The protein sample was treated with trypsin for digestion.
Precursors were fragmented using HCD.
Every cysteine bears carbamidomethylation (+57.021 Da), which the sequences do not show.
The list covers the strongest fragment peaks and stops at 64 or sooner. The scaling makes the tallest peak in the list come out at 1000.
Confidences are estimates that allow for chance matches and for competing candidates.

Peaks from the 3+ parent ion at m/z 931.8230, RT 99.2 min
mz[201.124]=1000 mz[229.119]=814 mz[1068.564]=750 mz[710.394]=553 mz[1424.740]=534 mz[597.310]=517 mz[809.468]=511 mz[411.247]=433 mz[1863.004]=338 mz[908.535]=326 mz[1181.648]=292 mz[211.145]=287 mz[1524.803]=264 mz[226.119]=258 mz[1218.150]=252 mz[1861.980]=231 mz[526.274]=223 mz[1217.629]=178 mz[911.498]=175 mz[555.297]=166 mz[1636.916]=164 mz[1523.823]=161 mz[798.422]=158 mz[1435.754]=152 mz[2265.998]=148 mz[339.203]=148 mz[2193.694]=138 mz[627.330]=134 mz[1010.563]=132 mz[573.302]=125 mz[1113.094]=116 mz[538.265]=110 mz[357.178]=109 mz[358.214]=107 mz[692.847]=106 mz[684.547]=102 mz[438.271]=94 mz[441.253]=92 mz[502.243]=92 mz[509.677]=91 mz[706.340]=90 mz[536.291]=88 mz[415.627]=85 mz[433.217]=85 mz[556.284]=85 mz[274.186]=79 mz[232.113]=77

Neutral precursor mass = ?
M = (m/z − 1.00728) × 3 = 2792.447 Da.

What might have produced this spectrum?
DIMPLFTNPQLVNELCVVIADHVR
Match confidence: 0.99

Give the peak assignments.
201.124 is a2+; 211.145 is internal PL; 226.119 is internal PQ; 229.119 is b2+; 274.186 is y2+; 339.203 is internal PQL; 357.178 is internal NEL; 358.214 is internal PLF; 411.247 is y3+; 438.271 is internal PQLV; 526.274 is y4+; 573.302 is internal PLFTN; 597.310 is y5+; 710.394 is y6+; 809.468 is y7+; 908.535 is y8+; 1068.564 is y9+; 1181.648 is y10+; 1424.740 is y12+; 1523.823 is y13+; 1861.980 is y16+

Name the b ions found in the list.
b2.